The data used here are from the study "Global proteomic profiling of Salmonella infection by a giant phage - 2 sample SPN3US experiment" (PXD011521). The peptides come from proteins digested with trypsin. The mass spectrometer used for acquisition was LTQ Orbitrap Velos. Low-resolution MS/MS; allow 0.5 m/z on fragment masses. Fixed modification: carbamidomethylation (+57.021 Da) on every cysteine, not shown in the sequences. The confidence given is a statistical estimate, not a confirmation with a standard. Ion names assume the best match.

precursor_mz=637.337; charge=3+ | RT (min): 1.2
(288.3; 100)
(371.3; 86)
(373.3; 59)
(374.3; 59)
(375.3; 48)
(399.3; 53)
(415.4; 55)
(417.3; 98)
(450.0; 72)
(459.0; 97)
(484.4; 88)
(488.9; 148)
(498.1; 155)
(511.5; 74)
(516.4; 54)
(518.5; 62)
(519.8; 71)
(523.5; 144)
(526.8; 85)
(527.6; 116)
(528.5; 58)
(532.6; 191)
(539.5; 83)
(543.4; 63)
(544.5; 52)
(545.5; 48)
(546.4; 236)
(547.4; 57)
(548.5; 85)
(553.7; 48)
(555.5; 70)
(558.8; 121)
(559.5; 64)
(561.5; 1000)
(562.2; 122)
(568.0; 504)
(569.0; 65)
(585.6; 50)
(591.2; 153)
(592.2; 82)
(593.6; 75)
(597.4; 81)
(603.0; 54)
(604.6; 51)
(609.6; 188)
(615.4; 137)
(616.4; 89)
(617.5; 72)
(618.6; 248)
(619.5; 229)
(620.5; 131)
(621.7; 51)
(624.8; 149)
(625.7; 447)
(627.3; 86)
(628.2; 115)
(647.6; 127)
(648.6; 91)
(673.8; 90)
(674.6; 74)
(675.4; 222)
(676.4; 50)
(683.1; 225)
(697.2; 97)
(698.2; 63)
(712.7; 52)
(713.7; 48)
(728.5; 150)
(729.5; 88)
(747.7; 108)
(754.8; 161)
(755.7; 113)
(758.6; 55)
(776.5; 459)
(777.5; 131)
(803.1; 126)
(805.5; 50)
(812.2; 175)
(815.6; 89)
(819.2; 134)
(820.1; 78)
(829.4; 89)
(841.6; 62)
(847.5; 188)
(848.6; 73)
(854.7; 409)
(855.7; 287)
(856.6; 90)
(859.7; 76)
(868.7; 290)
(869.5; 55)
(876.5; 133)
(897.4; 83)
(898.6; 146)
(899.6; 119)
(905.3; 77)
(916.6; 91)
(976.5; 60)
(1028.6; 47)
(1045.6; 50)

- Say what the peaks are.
  288.3 y2 +IR | 417.3 y3 +E | 546.4 y4 +E | 675.4 y5 +E | 776.5 y6 +T | 847.5 y7 +A | 498.1 y8^2+ +F | 548.5 y9^2+ +T | 697.2 y12^2+ +SPL | 518.5 b5 | 815.6 b8 +SPL | 916.6 b9 +T | 459.0 b9^2+ | 532.6 b10^2+ +F | 568.0 b11^2+ +A | 618.6 b12^2+ +T | 683.1 b13^2+ +E | 747.7 b14^2+ +E | 812.2 b15^2+ +E | 868.7 b16^2+ +I | 829.4 y7-18 | 547.4 y4 M+1 | 676.4 y5 M+1 | 777.5 y6 M+1 | 848.6 y7 M+1

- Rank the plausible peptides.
  LPHVASPLTFATEEEIR
P(correct): 0.99
Alternative assignments: -